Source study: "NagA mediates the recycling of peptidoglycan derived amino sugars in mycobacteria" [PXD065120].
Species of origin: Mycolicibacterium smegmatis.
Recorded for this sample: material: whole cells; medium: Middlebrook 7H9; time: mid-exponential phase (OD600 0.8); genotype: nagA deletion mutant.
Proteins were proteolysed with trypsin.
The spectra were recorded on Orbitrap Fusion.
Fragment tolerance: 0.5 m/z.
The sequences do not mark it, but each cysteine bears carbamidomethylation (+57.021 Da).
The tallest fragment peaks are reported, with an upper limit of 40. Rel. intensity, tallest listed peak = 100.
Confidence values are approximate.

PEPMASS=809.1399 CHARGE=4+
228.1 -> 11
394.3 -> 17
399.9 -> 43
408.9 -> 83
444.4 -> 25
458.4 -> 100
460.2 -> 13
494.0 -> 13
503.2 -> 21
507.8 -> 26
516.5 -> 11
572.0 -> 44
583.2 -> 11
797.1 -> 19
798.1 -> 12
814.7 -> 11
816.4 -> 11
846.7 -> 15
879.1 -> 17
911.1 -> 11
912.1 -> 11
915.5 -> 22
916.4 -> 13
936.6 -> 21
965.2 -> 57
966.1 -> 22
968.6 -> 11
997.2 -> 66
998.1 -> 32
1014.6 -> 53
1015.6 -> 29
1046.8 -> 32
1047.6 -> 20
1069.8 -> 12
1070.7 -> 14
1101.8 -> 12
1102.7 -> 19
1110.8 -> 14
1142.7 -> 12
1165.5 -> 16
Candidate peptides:
  HIDHPSEVVQVGDEVTVEVLDVDM(+15.99)DRER | 0.99
Mods: oxidation on M24 | Cleavages seen: 13 of 27 | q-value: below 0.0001 | Source protein: Small ribosomal subunit protein bS1 (rpsA, A0QYY6) | Protein positions: 244-271 | Measured neutral mass: 3232.530 Da
Marked peaks: 458.4 b8 2+, 408.9 b7 2+, 997.2 y17 2+, 1014.6 b9, 572.0 b10 2+, 1046.8 y18 2+, 1015.6 b9 isotope, 507.8 b9 2+, 915.5 b8, 503.2 b4, 936.6 y7, 797.1 y13 2+, 879.1 y23 3+, 846.7 y14 2+, 1110.8 y19 2+, 916.4 b8 isotope, 460.2 y3, 1142.7 b10, 1101.8 y19-H2O 2+, 911.1 y15 2+, 816.4 b7, 968.6 y16 2+